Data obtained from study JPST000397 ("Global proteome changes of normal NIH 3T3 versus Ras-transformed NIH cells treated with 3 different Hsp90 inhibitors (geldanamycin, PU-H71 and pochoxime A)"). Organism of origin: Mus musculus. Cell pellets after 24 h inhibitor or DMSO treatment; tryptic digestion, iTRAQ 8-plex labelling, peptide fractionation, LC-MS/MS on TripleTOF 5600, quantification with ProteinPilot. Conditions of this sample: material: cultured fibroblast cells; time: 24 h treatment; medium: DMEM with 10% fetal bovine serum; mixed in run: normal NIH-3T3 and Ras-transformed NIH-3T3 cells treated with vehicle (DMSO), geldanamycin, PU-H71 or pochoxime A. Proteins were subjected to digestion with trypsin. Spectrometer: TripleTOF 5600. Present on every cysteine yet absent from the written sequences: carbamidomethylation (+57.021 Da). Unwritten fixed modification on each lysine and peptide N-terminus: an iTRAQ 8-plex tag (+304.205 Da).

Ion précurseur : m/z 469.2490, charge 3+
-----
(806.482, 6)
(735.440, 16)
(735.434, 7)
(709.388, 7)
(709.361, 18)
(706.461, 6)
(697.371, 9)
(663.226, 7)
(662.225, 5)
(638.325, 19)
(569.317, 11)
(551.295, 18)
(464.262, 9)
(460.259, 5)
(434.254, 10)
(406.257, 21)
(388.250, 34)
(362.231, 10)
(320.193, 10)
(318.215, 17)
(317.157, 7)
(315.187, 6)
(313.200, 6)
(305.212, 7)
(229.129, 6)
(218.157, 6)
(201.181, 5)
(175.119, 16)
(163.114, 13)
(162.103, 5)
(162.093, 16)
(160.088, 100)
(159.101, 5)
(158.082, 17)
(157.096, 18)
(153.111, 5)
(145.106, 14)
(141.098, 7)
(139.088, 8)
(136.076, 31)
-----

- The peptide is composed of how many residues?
  10 residues long.

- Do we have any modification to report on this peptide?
  None to report.

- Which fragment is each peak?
  175.119 -> y1, 464.262 -> y4, 551.295 -> y5, 638.325 -> y6, 709.361 -> y7, 406.257 -> b1, 569.317 -> b2, 697.371 -> b3, 136.076 -> immonium Y, 305.212 -> tag ion

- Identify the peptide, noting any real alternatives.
  1. TYQASSAAFR (almost certain, 99%)

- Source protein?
  Protein FAM168A (Fam168a, Q8BGZ2), residues 93 to 102.

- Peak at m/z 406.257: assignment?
  Peak m/z 406.257 -> b1: the first residue (T), charge 1+.